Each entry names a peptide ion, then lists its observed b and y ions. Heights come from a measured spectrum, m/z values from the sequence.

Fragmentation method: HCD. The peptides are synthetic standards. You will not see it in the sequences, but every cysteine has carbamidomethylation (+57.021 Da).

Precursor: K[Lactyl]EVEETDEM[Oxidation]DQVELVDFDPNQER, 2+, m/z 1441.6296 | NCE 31
"175.1190","16" (y1)
"304.1616","10" (y2)
"330.1660","19" (b2)
"429.2344","15" (b3)
"432.2201","4" (y3)
"546.2631","5" (y4)
"558.2770","13" (b4)
"643.3158","100" (y5)
"687.3196","6" (b5)
"758.3428","24" (y6)
"788.3672","2" (b6)
"852.3972","1" (y14^2+)
"882.3800","1" (b14^2+)
"903.3942","2" (b7)
"905.4112","13" (y7)
"925.9149","1" (y15^2+)
"1020.4381","55" (y8)
"1032.4368","4" (b8)
"1098.4735","1" (y18^2+)
"1119.5065","19" (y9)
"1179.4722","1" (b9)
"1232.5906","14" (y10)
"1294.4991","2" (b10)
"1361.6332","13" (y11)
"1422.5577","1" (b11)
"1460.7015","5" (y12)
"1521.6261","1" (b12)
"1588.7601","2" (y13)
"1650.6687","1" (b13)
"1703.7871","3" (y14)
"1850.8225","1" (y15)
"1862.8212","1" (b15)
"1977.8481","1" (b16)

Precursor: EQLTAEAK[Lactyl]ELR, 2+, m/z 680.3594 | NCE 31
"175.1190","66" (y1)
"258.1085","81" (b2)
"288.2030","30" (y2)
"371.1925","28" (b3)
"417.2456","12" (y3)
"444.7429","6" (y7^2+)
"472.2402","4" (b4)
"543.2773","1" (b5)
"617.3617","17" (y4)
"688.3988","62" (y5)
"817.4414","51" (y6)
"888.4785","82" (y7)
"989.5262","100" (y8)
"1102.6102","71" (y9)

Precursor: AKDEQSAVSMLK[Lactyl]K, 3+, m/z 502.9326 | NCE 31
"147.1128","35" (y1)
"200.1394","9" (b2)
"286.6374","4" (b5^2+)
"315.1663","4" (b3)
"330.1534","23" (b6^2+)
"339.6964","1" (y5^2+)
"347.2289","42" (y2)
"365.6719","2" (b7^2+)
"389.2306","23" (y6^2+)
"444.2089","10" (b4)
"458.7222","1" (b9^2+)
"460.3130","46" (y3)
"572.2675","8" (b5)
"591.3535","25" (y4)
"659.2995","36" (b6)
"678.3855","100" (y5)
"718.3767","3" (y12^2+)
"730.3366","42" (b7)
"777.4539","18" (y6)
"829.4050","7" (b8)
"848.4910","5" (y7)
"916.4371","6" (b9)
"935.5230","3" (y8)
"1047.4775","3" (b10)
"1307.6511","1" (y11)

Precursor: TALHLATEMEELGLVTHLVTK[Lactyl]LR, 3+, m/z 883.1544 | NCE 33
"173.0921","17" (b2)
"175.1190","100" (y1)
"286.1761","11" (b3)
"288.2030","15" (y2)
"423.2350","46" (b4)
"469.7927","16" (y7^2+)
"536.3191","29" (b5)
"549.2684","11" (b10^2+)
"589.3668","16" (y4)
"613.7897","13" (b11^2+)
"688.4352","41" (y5)
"801.5193","40" (y6)
"938.5782","56" (y7)
"1021.0535","13" (y17^2+)
"1039.6259","75" (y8)
"1056.5721","42" (y18^2+)
"1097.5295","16" (b10)
"1113.1141","29" (y19^2+)
"1138.6942","37" (y9)
"1226.5721","21" (b11)
"1251.7783","15" (y10)
"1308.7998","42" (y11)

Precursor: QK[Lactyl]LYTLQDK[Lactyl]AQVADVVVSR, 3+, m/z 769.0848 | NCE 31
"175.1190","17" (y1)
"262.1510","17" (y2)
"303.1683","1" (b4^2+)
"329.1819","20" (b2)
"361.2194","16" (y3)
"373.2138","1" (y7^2+)
"410.2342","1" (b6^2+)
"442.2660","15" (b3)
"460.2878","24" (y4)
"486.7773","1" (y9^2+)
"531.7769","1" (b8^2+)
"559.3562","36" (y5)
"605.3293","17" (b4)
"631.8350","7" (b9^2+)
"667.3535","6" (b10^2+)
"674.3832","41" (y6)
"706.3770","11" (b5)
"731.3828","1" (b11^2+)
"745.4203","100" (y7)
"780.9171","4" (b12^2+)
"816.4356","1" (b13^2+)
"819.4611","15" (b6)
"844.4887","62" (y8)
"932.4942","2" (y16^2+)
"947.5197","9" (b7)
"972.5472","38" (y9)
"1043.5844","41" (y10)
"1062.5466","23" (b8)
"1243.7004","2" (y11)
"1262.6627","3" (b9)
"1333.6998","2" (b10)
"1358.7274","9" (y12)
"1461.7584","1" (b11)
"1486.7860","1" (y13)
"1560.8268","1" (b12)

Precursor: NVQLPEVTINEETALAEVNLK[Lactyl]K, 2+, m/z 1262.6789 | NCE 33
"214.1186","30" (b2)
"342.1772","100" (b3)
"347.2289","18" (y2)
"455.2613","19" (b4)
"574.3559","24" (y4)
"673.4243","13" (y5)
"802.4669","19" (y6)
"873.5040","24" (y7)
"986.5881","13" (y8)
"1057.6252","8" (y9)
"1158.6729","9" (y10)
"1287.7155","11" (y11)
"1416.7581","8" (y12)
"1530.8010","16" (y13)
"1643.8850","9" (y14)
"1744.9327","13" (y15)

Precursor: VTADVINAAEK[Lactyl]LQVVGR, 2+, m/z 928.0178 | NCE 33
"175.1190","27" (y1)
"201.1234","28" (b2)
"232.1404","26" (y2)
"272.1605","4" (b3)
"331.2088","19" (y3)
"387.1874","62" (b4)
"430.2773","25" (y4)
"486.2558","17" (b5)
"558.3358","20" (y5)
"599.3399","5" (b6)
"671.4199","15" (y6)
"784.4199","4" (b8)
"871.5359","24" (y7)
"1000.5786","29" (y8)
"1071.6157","60" (y9)
"1142.6528","42" (y10)
"1256.6957","100" (y11)
"1369.7798","58" (y12)
"1468.8481","8" (y13)
"1583.8751","5" (y14)

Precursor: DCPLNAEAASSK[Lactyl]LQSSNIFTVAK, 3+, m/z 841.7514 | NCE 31
"147.1128","45" (y1)
"218.1499","83" (y2)
"317.2183","32" (y3)
"418.2660","55" (y4)
"440.2504","2" (y8^2+)
"547.7957","1" (y10^2+)
"565.3344","56" (y5)
"604.3377","5" (y11^2+)
"678.4185","13" (y6)
"747.9117","1" (y13^2+)
"792.4614","24" (y7)
"826.9464","2" (y15^2+)
"862.4649","2" (y16^2+)
"879.4935","42" (y8)
"926.9862","1" (y17^2+)
"962.5048","3" (y18^2+)
"966.5255","100" (y9)
"1019.5262","1" (y19^2+)
"1094.5841","81" (y10)
"1104.0178","2" (b20^2+)
"1124.5946","4" (y21^2+)
"1207.6681","51" (y11)
"1407.7842","6" (y12)
"1494.8163","3" (y13)
"1581.8483","3" (y14)
"1652.8854","1" (y15)
"1723.9225","3" (y16)
"1924.0022","1" (y18)

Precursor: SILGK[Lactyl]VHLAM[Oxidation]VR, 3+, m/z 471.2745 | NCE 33
"175.1190","53" (y1)
"201.1234","47" (b2)
"274.1874","10" (y2)
"371.2289","100" (b4)
"371.7051","47" (y6^2+)
"421.2393","14" (y7^2+)
"492.2599","42" (y4)
"521.2973","14" (y8^2+)
"549.8080","65" (y9^2+)
"605.3439","47" (y5)
"606.3501","78" (y10^2+)
"742.4028","76" (y6)
"841.4713","34" (y7)

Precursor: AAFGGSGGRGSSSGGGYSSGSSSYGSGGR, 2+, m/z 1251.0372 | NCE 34
"175.1190","15" (y1)
"232.1404","12" (y2)
"289.1619","33" (y3)
"376.1939","37" (y4)
"433.2154","90" (y5)
"491.2249","10" (b6)
"596.2787","53" (y6)
"605.2678","10" (b8)
"683.3107","52" (y7)
"770.3428","38" (y8)
"857.3748","16" (y9)
"914.3962","74" (y10)
"1001.4283","68" (y11)
"1088.4603","100" (y12)
"1251.5237","34" (y13)
"1308.5450","44" (y14)
"1365.5665","34" (y15)
"1422.5880","63" (y16)
"1509.6200","53" (y17)
"1596.6521","46" (y18)
"1683.6841","32" (y19)
"1740.7056","73" (y20)

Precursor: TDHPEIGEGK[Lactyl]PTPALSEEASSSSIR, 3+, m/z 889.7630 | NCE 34
"175.1190","35" (y1)
"217.0819","4" (b2)
"288.2030","4" (y2)
"354.1408","16" (b3)
"462.2671","13" (y4)
"549.2991","14" (y5)
"580.2361","14" (b5)
"636.3311","29" (y6)
"667.3333","26" (y13^2+)
"693.3203","21" (b6)
"707.3682","35" (y7)
"750.3417","7" (b7)
"751.8597","5" (b14^2+)
"766.3835","8" (y15^2+)
"836.4108","35" (y8)
"879.3843","24" (b8)
"936.4058","17" (b9)
"965.4534","28" (y9)
"1052.4855","98" (y10)
"1136.5219","90" (b10)
"1165.5696","43" (y11)
"1236.6067","15" (y12)
"1333.6594","100" (y13)
"1434.7070","5" (y14)
"1531.7599","33" (y15)

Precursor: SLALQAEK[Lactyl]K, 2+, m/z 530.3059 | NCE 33
"147.1128","12" (y1)
"201.1234","95" (b2)
"272.1605","60" (b3)
"338.1872","3" (y5^2+)
"347.2289","51" (y2)
"385.2445","6" (b4)
"394.7292","4" (y6^2+)
"430.2478","1" (y7^2+)
"476.2715","15" (y3)
"486.7899","1" (y8^2+)
"513.3031","2" (b5)
"547.3086","57" (y4)
"584.3402","1" (b6)
"675.3672","49" (y5)
"713.3828","5" (b7)
"788.4512","54" (y6)
"859.4883","100" (y7)
"972.5724","1" (y8)

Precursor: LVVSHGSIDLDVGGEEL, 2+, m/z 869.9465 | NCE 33
"132.1019","13" (y1)
"213.1598","20" (b2)
"536.3191","11" (b5)
"568.8010","8" (b11^2+)
"680.3726","10" (b7)
"908.4836","38" (b9)
"1021.5677","21" (b10)
"1136.5946","100" (b11)
"1235.6631","23" (b12)
"1292.6844","12" (b13)
"1349.7059","13" (b14)